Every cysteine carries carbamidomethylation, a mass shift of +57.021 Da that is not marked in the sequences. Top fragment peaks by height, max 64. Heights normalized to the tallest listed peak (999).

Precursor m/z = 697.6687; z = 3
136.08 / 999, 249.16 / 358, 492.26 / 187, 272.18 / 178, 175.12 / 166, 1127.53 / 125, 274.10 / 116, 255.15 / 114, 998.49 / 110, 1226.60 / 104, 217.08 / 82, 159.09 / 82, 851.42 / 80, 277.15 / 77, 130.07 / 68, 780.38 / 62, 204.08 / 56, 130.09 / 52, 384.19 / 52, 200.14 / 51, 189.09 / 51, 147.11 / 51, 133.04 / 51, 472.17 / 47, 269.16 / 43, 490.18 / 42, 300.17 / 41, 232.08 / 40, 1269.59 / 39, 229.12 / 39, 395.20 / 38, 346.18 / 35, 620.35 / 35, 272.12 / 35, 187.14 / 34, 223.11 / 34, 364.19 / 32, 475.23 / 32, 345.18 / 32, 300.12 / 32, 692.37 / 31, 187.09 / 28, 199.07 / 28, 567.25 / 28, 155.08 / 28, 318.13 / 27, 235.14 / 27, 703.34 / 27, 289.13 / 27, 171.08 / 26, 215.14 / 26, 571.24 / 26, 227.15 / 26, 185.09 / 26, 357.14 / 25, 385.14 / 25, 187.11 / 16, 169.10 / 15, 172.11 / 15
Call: LYSETGDVVEFACKPGYR - 99%
PTMs: only the fixed ones
Monoisotopic mass: 2089.9779 Da
Share of listed intensity explained: 70%
Observed mass: 2089.984 Da
Order not shown by the fragments: L1-Y2, E4-V8, G16-Y17
Explained peaks: 136.08 (Imm-Y); 249.16 (a2); 492.26 (y4); 175.12 (y1); 1127.53 (y9); 274.10 (int(TGD)); 998.49 (y8); 1226.60 (y10); 217.08 (int(SE)); 851.42 (y7); 277.15 (b2); 780.38 (y6); 204.08 (int(AC-CO)); 189.09 (int(SE-CO)); 133.04 (Imm-C(cam)); 232.08 (int(AC)); 229.12 (int(VE)); 395.20 (y3); 346.18 (b3-H2O); 620.35 (y5); 272.12 (int(GDV)); 364.19 (b3); 475.23 (y4-NH3); 300.12 (int(SET-H2O)); 199.07 (int(SE-H2O)); 155.08 (int(PG)); 318.13 (int(SET)); 289.13 (int(CK))

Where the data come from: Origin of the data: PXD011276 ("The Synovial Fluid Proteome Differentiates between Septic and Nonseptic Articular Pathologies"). Taxonomy: Equus caballus. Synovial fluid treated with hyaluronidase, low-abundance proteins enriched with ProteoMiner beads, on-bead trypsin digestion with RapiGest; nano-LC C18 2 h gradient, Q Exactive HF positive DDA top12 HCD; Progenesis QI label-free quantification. Sample conditions: material: synovial fluid; health: healthy; collection: post mortem, abattoir; extract: ProteoMiner low-abundance protein enrichment, on-bead tryptic digest. Proteins were proteolysed with trypsin.